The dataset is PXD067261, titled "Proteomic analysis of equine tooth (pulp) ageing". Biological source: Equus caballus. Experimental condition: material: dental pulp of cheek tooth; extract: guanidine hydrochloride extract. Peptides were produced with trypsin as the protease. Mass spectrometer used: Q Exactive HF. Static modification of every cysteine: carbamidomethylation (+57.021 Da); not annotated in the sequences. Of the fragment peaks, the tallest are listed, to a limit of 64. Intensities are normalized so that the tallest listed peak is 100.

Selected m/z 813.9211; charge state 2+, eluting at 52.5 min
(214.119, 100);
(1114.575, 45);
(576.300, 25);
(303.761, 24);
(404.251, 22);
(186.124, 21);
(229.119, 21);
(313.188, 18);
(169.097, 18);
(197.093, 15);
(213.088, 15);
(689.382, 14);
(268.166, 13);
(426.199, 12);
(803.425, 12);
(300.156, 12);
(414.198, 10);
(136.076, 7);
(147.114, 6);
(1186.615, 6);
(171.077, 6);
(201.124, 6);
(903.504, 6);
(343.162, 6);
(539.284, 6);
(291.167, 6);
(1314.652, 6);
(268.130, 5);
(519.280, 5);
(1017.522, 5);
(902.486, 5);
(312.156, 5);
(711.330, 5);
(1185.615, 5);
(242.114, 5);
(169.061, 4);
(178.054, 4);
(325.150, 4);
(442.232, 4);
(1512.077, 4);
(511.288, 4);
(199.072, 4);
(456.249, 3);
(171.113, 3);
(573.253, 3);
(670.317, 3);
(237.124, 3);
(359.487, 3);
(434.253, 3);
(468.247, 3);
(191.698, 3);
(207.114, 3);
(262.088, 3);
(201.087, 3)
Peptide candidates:
  VNVEAPDVNIGDLGSK (confidence 0.99)
Modified residues: none
Intensity explained: 78%
Assignments:
(214.119, 100) <b2>;
(1114.575, 45) <y11>;
(576.300, 25) <y6>;
(303.761, 24) <?>;
(404.251, 22) <y4>;
(186.124, 21) <a2>;
(229.119, 21) <internal VE>;
(313.188, 18) <b3>;
(169.097, 18) <internal AP>;
(197.093, 15) <b2-NH3>;
(213.088, 15) <internal PD>;
(689.382, 14) <y7>;
(268.166, 13) <?>;
(426.199, 12) <internal PDVN>;
(803.425, 12) <y8>;
(300.156, 12) <internal VEA>;
(414.198, 10) <internal NVEA>;
(136.076, 7) <?>;
(147.114, 6) <y1>;
(1186.615, 6) <y12 isotope>;
(171.077, 6) <?>;
(201.124, 6) <internal VE-CO>;
(903.504, 6) <?>;
(343.162, 6) <internal NVE>;
(539.284, 6) <internal PDVNI>;
(291.167, 6) <y3>;
(1314.652, 6) <y13>;
(268.130, 5) <?>;
(519.280, 5) <y5>;
(1017.522, 5) <y10>;
(902.486, 5) <y9>;
(312.156, 5) <internal PDV>;
(711.330, 5) <?>;
(1185.615, 5) <y12>;
(242.114, 5) <?>;
(169.061, 4) <?>;
(178.054, 4) <?>;
(325.150, 4) <internal NVE-H2O>;
(442.232, 4) <b4>;
(1512.077, 4) <?>;
(511.288, 4) <?>;
(199.072, 4) <?>;
(456.249, 3) <?>;
(171.113, 3) <internal IG>;
(573.253, 3) <?>;
(670.317, 3) <?>;
(237.124, 3) <?>;
(359.487, 3) <?>;
(434.253, 3) <?>;
(468.247, 3) <?>;
(191.698, 3) <?>;
(207.114, 3) <?>;
(262.088, 3) <?>;
(201.087, 3) <internal EA>